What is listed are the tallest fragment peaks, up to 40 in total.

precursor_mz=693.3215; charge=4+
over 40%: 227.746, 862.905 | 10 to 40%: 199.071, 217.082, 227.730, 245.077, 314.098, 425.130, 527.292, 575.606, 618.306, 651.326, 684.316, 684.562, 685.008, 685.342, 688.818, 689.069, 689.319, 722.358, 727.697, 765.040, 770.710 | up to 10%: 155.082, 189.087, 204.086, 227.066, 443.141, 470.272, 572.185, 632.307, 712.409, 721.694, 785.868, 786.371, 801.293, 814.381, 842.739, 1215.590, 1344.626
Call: EDSEEQTVKPGPEEGTSEEGKGPPTR
Posterior probability: 99%
Theoretical neutral mass: 2769.2577 Da
Error: -0.3 ppm
Explained intensity: 68%
Bonds covered: 14 of 25
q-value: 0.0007
Measured neutral mass: 2769.257 Da
Residues the ladder does not order: E1-D2, S3-E4, P12-E13, G15-E19, G20-K21, P23-R26
Ion assignments: 470.27 = y4, 527.29 = y5, 712.41 = y7, 1215.59 = y12, 1344.63 = y13, 785.87 = y15(2+), 814.38 = y16(2+), 862.91 = y17(2+), 575.61 = y17(3+), 618.31 = y18(3+), 651.33 = y19(3+), 685.01 = y20(3+), 727.70 = y21(3+), 770.71 = y22(3+), 842.74 = y24(3+), 632.31 = y24(4+), 245.08 = b2, 227.07 = b2-18, 314.10 = b3-18, 443.14 = b4-18, 572.19 = b5-18, 801.29 = b7-18, 217.08 = a2, 688.82 = prec-18(4+), 689.07 = prec-17(4+), 155.08 = int. PG, 189.09 = int. TS, 685.34 = y20(3+)+i, 689.32 = prec-17(4+)+i, 786.37 = y15(2+)+i

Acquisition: Tissue samples come in paired C and N pieces from nine donors (G2–G10), possibly cancer and adjacent normal tissue. Plasma and RB samples were processed in triplicate with additional pretreatment variants (SMSC, RPR). Peptides were generated by digestion with trypsin. Precursors were fragmented using HCD.